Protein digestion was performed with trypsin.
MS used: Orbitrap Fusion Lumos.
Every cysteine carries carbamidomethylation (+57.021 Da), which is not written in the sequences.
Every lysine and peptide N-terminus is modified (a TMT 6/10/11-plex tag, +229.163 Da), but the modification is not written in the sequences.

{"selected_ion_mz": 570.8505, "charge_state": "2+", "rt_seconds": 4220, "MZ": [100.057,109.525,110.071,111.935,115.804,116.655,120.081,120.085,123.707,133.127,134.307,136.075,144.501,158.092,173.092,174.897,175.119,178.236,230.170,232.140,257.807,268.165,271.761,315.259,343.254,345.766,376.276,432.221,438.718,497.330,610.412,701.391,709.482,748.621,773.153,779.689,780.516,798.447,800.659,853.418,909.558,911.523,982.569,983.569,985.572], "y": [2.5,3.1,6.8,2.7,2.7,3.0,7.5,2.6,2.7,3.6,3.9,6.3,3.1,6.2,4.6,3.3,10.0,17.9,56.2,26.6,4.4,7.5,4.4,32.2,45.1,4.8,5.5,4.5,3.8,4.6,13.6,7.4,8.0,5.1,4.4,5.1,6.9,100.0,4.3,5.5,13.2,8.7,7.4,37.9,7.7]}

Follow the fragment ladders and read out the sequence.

Precursor m/z 570.8505, charge 2+, neutral mass 1139.686 Da.

y ladder as read from the C-terminus, with water plus a proton (19.018) as the base:
y1 175.119: +156.101 = R
y2 232.140: +57.021 = G
y4 432.221: +200.081 = possibly A + E (order not shown)
y 701.391: +269.170 = possibly L/I + R (order not shown)
y 798.447: +97.056 = P
Difference between MH+ and the last y ion: 342.25 = L/I with the terminal +229.16

Starting from a proton (1.007), the b series reads from the N-terminus:
b1 343.254: +342.247 = L/I with the terminal +229.16
b3 497.330: +154.076 = possibly G + P (order not shown)
b4 610.412: +113.082 = L/I
b5 709.482: +99.070 = V
b6 780.516: +71.034 = A
b7 909.558: +129.042 = E
Remaining mass between the last b ion and MH+ - H2O: 213.13 = possibly G + R, or N + V (order not shown)

From b 497.330, y 701.391 and the neutral mass: 57.02 = G

The matched peptide reads LPGIVAEGR and has a calculated mass of 1139.687 Da. Caveat: nothing in these steps tells L from I.

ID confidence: 0.99
Labelled peaks: 158.092 is y1-NH3, 175.119 is y1, 230.170 is cleaved tag, 232.140 is y2, 268.165 is internal PGI, 315.259 is a1, 343.254 is b1, 432.221 is y4, 497.330 is b3, 610.412 is b4, 701.391 is y7, 709.482 is b5, 780.516 is b6, 798.447 is y8, 909.558 is b7